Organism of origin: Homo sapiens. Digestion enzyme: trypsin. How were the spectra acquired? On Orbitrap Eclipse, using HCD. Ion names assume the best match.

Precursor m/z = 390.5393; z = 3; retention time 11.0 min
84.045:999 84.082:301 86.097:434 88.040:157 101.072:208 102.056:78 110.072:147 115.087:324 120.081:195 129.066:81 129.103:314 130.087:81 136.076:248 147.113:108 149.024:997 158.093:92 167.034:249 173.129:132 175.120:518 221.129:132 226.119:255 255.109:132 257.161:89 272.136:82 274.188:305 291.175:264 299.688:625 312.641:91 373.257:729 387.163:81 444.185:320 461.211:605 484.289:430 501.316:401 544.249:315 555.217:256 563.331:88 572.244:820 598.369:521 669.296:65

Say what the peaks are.
175.120,y1 +R
274.188,y2 +V
373.257,y3 +V
501.316,y4 +Q
598.369,y5 +P
299.688,y5^2+
272.136,b2 +DR
387.163,b3 +D
444.185,b4 +G
572.244,b5 +Q
669.296,b6 +P
158.093,y1-17
257.161,y2-17
484.289,y4-17
291.175,y5-17^2+
255.109,b2-17
555.217,b5-17
88.040,a1
544.249,a5
226.119,internal-QP
84.045,imm(Q-17)
101.072,imm(Q)

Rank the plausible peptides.
DRDGQPQVVR
Posterior probability: 99%

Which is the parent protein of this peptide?
Tenascin-X (TNXB, P22105), residues 3202 to 3211.

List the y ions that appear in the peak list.
y1, y2, y3, y4 and y5.